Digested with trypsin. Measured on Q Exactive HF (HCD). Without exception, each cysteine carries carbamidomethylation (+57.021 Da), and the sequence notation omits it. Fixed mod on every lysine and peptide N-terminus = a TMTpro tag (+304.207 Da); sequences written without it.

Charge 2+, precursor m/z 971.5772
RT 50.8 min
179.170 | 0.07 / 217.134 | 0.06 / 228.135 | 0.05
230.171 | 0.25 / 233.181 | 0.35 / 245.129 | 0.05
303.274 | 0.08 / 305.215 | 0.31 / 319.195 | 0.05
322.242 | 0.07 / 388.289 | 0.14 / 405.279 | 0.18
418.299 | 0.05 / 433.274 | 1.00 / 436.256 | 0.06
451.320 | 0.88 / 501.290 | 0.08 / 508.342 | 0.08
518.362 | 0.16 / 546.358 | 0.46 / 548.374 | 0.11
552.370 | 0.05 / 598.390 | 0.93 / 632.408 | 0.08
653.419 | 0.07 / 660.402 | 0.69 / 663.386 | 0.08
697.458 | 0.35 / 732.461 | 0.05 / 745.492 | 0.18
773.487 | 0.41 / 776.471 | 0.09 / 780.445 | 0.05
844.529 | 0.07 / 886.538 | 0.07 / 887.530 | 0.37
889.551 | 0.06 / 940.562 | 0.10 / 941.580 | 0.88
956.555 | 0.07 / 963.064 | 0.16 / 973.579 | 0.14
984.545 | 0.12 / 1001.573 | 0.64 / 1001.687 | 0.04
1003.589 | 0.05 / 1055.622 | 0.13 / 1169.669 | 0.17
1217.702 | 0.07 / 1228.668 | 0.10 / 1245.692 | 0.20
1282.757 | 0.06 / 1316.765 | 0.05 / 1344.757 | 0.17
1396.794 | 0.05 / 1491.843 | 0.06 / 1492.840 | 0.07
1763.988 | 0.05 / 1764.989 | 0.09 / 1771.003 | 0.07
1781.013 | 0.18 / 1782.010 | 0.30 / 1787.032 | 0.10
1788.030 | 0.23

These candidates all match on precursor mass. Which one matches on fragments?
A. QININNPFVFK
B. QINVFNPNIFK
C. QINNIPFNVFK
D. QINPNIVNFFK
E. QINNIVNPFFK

Answer: A
Matching b and y ions: 18 for A, 9 for B, 13 for C, 9 for D and 12 for E.

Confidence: near certain, 99%
Fragment matches:
451.320: y(1)
598.390: y(2)
697.458: y(3)
844.529: y(4)
941.580: y(5)
1055.622: y(6)
1169.669: y(7)
1282.757: y(8)
1396.794: y(9)
433.274: b(1)
546.358: b(2)
660.402: b(3)
773.487: b(4)
887.530: b(5)
1001.573: b(6)
1245.692: b(8)
1344.757: b(9)
1491.843: b(10)
1492.840: y(10)-NH3
984.545: b(6)-NH3
1228.668: b(8)-NH3
405.279: a(1)
518.362: a(2)
632.408: a(3)
745.492: a(4)
973.579: a(6)
1217.702: a(8)
1316.765: a(9)
963.064: precursor-NH3++
217.134: internal PF-CO
228.135: internal IN
245.129: internal PF
305.215: whole tag